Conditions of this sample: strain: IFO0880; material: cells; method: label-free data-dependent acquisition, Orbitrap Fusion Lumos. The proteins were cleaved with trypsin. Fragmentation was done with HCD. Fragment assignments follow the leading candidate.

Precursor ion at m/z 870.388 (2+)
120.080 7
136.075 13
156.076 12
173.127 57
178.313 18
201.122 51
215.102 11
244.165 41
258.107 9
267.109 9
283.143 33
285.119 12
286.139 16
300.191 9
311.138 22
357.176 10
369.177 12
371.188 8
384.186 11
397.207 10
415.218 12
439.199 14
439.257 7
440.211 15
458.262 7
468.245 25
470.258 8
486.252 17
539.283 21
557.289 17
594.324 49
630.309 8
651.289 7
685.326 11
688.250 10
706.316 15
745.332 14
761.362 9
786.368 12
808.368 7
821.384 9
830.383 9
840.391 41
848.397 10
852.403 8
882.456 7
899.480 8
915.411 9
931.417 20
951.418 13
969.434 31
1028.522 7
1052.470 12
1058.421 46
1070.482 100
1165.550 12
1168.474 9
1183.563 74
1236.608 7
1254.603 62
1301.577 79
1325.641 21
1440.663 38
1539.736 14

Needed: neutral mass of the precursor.
The expression (m/z − 1.00728) × 2 evaluates to 1738.761 Da.

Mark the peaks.
  244.17 y2 +PK
  458.26 y4 +VD
  630.31 y6 +GD
  745.33 y7 +D
  931.42 y8 +W
  1301.58 y11 +PSW
  651.29 y11(2+)
  311.14 b2 +YF
  439.20 b3 +Q
  706.32 y12-H2O(2+)
  283.14 a2
  120.08 imm. F
  136.08 imm. Y

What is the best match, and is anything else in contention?
YFQPSWWDGDVDPK, almost certain, 99%

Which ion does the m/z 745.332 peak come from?
m/z 745.332 is identified as y7, representing the last 7 residues (DGDVDPK), charge 1+.

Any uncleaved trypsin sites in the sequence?
None were missed.

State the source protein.
asparagine synthase (glutamine-hydrolyzing) (RHTO0S_07e02124g, A0A061B6U1, Rhodotorula toruloides), residues 196 to 209.

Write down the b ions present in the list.
b2 and b3.